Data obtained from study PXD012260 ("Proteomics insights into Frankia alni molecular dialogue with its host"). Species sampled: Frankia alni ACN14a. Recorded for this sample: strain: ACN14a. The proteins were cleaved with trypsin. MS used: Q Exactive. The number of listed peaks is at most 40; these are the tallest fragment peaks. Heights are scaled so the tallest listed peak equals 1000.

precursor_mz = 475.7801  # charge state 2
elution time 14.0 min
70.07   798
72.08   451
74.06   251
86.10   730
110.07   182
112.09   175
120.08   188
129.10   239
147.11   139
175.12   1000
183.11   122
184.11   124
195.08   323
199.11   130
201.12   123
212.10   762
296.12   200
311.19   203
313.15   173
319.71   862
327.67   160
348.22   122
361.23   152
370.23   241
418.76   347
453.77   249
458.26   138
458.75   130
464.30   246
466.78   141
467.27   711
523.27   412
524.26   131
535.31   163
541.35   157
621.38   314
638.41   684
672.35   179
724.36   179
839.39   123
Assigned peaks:
175.12: y1
541.35: y4
638.41: y5
319.71: y5^2
370.23: y6^2
418.76: y7^2
212.10: b2
313.15: b3
621.38: y5-NH3
311.19: y5-NH3^2
361.23: y6-H2O^2
195.08: b2-NH3
296.12: b3-NH3
184.11: a2
467.27: parent-NH3^2
199.11: int(PT)
464.30: int(PPLR)
70.07: imm P
74.06: imm T
86.10: imm L/I
112.09: imm R-NH3
Assignment: NPTPPLRR
How sure: 98%
Mods: none
Monoisotopic mass: 949.5457 Da
Precursor mass error: -0.1 ppm
Bonds covered: 5 of 7
Protein: Aminopeptidase N (FRAAL1858, Q0RPM3)
Residues: 818-825
Taxon: Frankia alni
Residues the ladder does not order: P5-R7